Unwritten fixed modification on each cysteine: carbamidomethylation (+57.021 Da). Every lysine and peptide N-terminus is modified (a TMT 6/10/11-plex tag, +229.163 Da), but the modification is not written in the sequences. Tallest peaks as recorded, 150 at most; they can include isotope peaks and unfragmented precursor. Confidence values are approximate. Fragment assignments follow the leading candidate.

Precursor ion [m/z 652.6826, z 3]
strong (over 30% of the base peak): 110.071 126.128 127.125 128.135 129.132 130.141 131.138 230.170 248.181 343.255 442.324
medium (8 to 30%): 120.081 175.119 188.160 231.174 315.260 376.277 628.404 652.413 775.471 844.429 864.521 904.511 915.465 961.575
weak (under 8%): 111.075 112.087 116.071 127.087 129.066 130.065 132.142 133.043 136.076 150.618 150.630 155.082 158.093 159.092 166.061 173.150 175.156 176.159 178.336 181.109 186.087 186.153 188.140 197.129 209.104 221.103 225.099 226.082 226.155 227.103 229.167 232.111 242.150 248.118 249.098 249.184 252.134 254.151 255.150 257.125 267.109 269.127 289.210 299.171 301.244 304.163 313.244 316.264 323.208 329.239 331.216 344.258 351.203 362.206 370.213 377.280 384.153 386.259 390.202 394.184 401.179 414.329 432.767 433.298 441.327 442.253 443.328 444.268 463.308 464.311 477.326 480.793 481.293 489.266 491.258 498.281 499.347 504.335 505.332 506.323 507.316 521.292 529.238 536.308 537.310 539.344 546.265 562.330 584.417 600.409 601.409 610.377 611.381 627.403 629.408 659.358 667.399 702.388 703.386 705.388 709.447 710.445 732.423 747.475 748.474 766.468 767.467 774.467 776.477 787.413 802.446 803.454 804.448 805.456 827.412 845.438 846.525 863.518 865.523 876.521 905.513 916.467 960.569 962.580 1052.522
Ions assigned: 230.170 -> tag ion, 130.141 -> reporter ion, 131.138 -> reporter ion, 127.125 -> reporter ion, 129.132 -> reporter ion, 110.071 -> imm H, 128.135 -> reporter ion, 126.128 -> reporter ion, 442.324 -> b2, 343.255 -> b1, 315.260 -> a1, 628.404 -> b3, 120.081 -> imm F, 175.119 -> y1, 231.174 -> tag ion iso1, 904.511 -> b5, 775.471 -> b4, 915.465 -> y8, 844.429 -> y7, 159.092 -> imm W, 600.409 -> a3, 186.087 -> GQ internal, 316.264 -> a1 iso1, 747.475 -> a4, 344.258 -> b1 iso1, 209.104 -> HA internal, 414.329 -> a2, 443.328 -> b2 iso1, 257.125 -> AGQ internal, 267.109 -> EH internal, 916.467 -> y8 iso1, 629.408 -> b3 iso1, 158.093 -> y1-NH3, 132.142 -> reporter ion iso1, 905.513 -> b5 iso1, 776.477 -> b4 iso1, 876.521 -> a5, 521.292 -> b6^2, 249.098 -> EH-H2O internal, 401.179 -> y3-NH3, 845.438 -> y7 iso1, 181.109 -> HA-CO internal, 129.066 -> AG internal, 546.265 -> y4, 659.358 -> y5, 304.163 -> y2, 1052.522 -> y9, 529.238 -> y4-NH3, 112.087 -> imm R-NH3, 394.184 -> HAGQ internal, 111.075 -> imm H iso1, 242.150 -> QI internal, 787.413 -> y6, 299.171 -> GQI internal, 601.409 -> a3 iso1, 827.412 -> y7-NH3, 370.213 -> QIQ internal, 748.474 -> a4 iso1
Top candidate: LVWFEHAGQIQNER
Conf.: 99%
PTMs: only the fixed ones; Bonds covered: 12 of 13; Measured neutral mass: 1955.026 Da; Order taken from the database: Q11-N12

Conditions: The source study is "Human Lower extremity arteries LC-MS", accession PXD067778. organism=Homo sapiens. The study screens proteins in lower extremity arteries from patients with type 2 diabetes and from non-diabetic controls to find therapeutic targets for diabetic vascular complications. Three diabetic and three control artery samples, obtained at amputation, were labelled with a 6-plex TMT and measured together in repeated injections. The sample: material: lower extremity artery. The proteins had been digested by trypsin. Instrument: TripleTOF 5600; fragmentation: HCD.